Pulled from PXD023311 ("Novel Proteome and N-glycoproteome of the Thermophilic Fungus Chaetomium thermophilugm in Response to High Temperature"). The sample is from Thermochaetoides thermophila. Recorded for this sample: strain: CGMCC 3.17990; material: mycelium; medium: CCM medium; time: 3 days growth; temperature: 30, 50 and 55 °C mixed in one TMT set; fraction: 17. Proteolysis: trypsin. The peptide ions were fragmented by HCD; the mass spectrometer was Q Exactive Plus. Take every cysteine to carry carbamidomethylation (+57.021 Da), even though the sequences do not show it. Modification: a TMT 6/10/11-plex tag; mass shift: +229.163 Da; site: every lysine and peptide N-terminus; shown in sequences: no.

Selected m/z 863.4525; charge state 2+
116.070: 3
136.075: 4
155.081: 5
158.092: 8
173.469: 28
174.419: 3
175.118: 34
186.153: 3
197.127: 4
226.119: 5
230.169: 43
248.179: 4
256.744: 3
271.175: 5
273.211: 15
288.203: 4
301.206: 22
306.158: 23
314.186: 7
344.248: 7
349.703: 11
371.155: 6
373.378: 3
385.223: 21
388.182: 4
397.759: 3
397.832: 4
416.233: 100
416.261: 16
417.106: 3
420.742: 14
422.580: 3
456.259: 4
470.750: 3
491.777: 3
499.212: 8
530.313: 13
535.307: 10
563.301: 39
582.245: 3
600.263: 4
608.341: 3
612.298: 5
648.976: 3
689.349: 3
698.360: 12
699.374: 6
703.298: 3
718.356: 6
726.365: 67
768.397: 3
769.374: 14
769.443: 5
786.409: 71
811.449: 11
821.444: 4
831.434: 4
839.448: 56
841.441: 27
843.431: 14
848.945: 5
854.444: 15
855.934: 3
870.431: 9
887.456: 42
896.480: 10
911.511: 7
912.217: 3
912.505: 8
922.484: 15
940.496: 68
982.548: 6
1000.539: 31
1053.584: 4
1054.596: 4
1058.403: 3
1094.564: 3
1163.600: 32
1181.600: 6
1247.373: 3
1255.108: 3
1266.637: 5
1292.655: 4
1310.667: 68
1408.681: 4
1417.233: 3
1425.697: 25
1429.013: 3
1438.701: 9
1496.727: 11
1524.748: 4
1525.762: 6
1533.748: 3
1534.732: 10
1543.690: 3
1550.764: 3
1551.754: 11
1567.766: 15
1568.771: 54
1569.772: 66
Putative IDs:
* ADFYITPGSEQIR (high)
Modified residues: only the fixed ones; Theoretical neutral mass: 1724.8936 Da; Precursor mass error: -1.8 ppm; Protein match: Aconitate hydratase, mitochondrial (CTHT_0062780, G0SE79); Location: 434-446; Species: Chaetomium thermophilum; Measured neutral mass: 1724.890 Da; Residues whose order the peaks leave open: none
Peak labels: Imm-Y 136.075 | PG internal 155.081 | y1-NH3 158.092 | y1 175.118 | tag ion 230.169 | y2-NH3 271.175 | a1 273.211 | y2 288.203 | b1 301.206 | PGSE internal 371.155 | b2 416.233 | y3 416.261 | PGSEQ internal 499.212 | a3 535.307 | b3 563.301 | PGSEQI internal 612.298 | y6 689.349 | b4 726.365 | y7-H2O 768.397 | y7-NH3 769.374 | y7 786.409 | a5 811.449 | b5-H2O 821.444 | b5 839.448 | p-H2O++ 854.444 | y8-NH3 870.431 | y8 887.456 | a6 912.505 | b6-H2O 922.484 | b6 940.496 | y9 1000.539 | b8 1094.564 | y10 1163.600 | b9 1181.600 | y12-NH3 1408.681 | y12 1425.697 | b11 1438.701